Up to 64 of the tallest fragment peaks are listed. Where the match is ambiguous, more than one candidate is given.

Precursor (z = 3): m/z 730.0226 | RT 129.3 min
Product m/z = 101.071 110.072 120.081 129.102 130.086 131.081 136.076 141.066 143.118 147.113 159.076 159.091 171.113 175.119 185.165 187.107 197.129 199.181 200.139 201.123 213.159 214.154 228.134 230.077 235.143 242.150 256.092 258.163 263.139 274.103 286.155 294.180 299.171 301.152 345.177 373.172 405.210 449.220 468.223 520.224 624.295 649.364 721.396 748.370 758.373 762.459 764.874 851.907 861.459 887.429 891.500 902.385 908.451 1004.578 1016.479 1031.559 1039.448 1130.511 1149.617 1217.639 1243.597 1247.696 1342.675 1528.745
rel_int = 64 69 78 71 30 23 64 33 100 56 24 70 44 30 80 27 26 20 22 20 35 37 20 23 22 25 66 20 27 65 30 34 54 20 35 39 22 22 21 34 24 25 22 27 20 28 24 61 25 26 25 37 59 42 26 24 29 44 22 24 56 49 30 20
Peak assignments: nothing assigned
Proposed peptide: no peptide assigned
Neutral mass: 2187.046 Da

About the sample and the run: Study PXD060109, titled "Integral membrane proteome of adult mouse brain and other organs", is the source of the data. The sample derives from Mus musculus. Conditions of this sample: genotype: wild type; material: lung; extract: integral membrane fraction (carbonate-extracted); time: adult. The protease used was trypsin.